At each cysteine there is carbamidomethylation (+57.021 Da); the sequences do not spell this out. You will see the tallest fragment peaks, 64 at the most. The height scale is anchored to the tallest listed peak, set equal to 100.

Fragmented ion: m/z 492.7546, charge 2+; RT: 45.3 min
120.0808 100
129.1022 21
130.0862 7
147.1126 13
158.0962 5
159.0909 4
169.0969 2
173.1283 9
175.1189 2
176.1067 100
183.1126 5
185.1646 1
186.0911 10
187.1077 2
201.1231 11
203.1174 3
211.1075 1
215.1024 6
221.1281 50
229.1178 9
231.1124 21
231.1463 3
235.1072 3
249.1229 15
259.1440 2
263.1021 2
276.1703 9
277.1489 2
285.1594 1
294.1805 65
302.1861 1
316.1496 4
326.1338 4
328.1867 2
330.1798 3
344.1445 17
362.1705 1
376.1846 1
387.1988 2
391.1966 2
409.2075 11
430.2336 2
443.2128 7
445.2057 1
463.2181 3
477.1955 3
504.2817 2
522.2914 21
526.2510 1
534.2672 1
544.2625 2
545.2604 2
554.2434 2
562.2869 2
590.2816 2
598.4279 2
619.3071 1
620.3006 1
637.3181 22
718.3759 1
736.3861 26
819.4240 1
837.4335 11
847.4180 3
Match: FTVDLDFK - 99%
Theoretical neutral mass: 983.4964 Da
Precursor error: -1.8 ppm
Share of listed intensity explained: 74%
Cleavages seen: 7 of 7
From protein: Protein arginine N-methyltransferase 8 (PRMT8, Q9NR22)
Protein positions: 372-379
Precursor neutral mass: 983.495 Da
Peak assignments: [(120.0808, "immonium F"), (129.1022, "y1-H2O"), (130.0862, "y1-NH3"), (147.1126, "y1"), (173.1283, "int TV-CO"), (183.1126, "int TV-H2O"), (187.1077, "int VD-CO"), (201.1231, "int TV"), (215.1024, "int VD"), (221.1281, "a2"), (229.1178, "int DL"), (231.1124, "b2-H2O"), (235.1072, "int DF-CO"), (249.1229, "b2"), (263.1021, "int DF"), (276.1703, "y2-H2O"), (294.1805, "y2"), (316.1496, "int TVD"), (328.1867, "int VDL"), (330.1798, "b3-H2O"), (344.1445, "int DLD"), (376.1846, "int LDF"), (391.1966, "y3-H2O"), (409.2075, "y3"), (443.2128, "int VDLD"), (445.2057, "b4-H2O"), (463.2181, "b4"), (504.2817, "y4-H2O"), (522.2914, "y4"), (619.3071, "y5-H2O"), (637.3181, "y5"), (718.3759, "y6-H2O"), (736.3861, "y6"), (819.4240, "y7-H2O"), (837.4335, "y7")]

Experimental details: The sample material stems from Homo sapiens. The fragments were produced by HCD.